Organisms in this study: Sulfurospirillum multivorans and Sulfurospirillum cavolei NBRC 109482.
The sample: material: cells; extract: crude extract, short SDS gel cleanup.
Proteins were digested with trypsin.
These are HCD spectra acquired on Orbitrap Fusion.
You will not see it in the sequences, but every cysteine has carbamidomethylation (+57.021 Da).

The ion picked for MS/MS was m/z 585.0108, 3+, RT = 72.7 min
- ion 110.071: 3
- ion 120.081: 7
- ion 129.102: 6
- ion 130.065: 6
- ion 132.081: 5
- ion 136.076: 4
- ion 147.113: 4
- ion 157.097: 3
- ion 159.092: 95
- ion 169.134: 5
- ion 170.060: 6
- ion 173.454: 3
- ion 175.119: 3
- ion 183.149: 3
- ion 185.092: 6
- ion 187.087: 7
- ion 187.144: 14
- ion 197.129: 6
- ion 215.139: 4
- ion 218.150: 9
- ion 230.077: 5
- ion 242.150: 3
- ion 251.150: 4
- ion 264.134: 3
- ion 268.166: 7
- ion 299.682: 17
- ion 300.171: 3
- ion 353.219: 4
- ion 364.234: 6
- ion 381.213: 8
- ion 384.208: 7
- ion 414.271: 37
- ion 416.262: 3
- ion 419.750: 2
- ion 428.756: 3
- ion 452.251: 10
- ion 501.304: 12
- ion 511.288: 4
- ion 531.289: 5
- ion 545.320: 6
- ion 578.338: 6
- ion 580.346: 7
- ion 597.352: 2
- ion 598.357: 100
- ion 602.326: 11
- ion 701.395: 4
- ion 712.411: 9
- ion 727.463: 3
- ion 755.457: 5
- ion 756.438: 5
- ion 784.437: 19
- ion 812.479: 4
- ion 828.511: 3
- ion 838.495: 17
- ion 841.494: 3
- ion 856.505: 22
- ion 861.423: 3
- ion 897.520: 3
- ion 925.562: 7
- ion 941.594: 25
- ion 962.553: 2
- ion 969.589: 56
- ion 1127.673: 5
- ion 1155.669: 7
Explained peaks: y1+ = 147.113 | y2+ = 218.150 | y4+ = 414.271 | y5+ = 501.304 | y6+ = 598.357 | y6++ = 299.682 | y7+ = 784.437 | y8+ = 897.520 | y13++ = 756.438 | y15++ = 841.494 | b3+ = 242.150 | b5+ = 545.320 | b7+ = 755.457 | b8+ = 856.505 | b8++ = 428.756 | b9+ = 969.589 | b10+ = 1155.669 | b10++ = 578.338 | y1-H2O+ = 129.102 | y6-H2O+ = 580.346 | y7-NH3++ = 384.208 | b8-H2O+ = 838.495 | b8-H2O++ = 419.750 | a7+ = 727.463 | a8+ = 828.511 | a9+ = 941.594 | a10+ = 1127.673 | int. PS-CO = 157.097 | int. PV-CO = 169.134 | int. PS = 185.092 | int. IT-CO = 187.144 | int. PV = 197.129 | int. IT = 215.139 | int. PVA = 268.166 | int. LW = 300.171 | int. PSPV = 381.213 | int. PSPVA = 452.251 | imm. F = 120.081 | imm. W = 159.092
Best hit: AGLFRPITLWPSPVAK (confidence 99%)
Calculated monoisotopic mass: 1752.0087 Da; Share of listed intensity explained: 83%; Backbone bonds with an ion: 11 of 15; Neutral mass: 1752.011 Da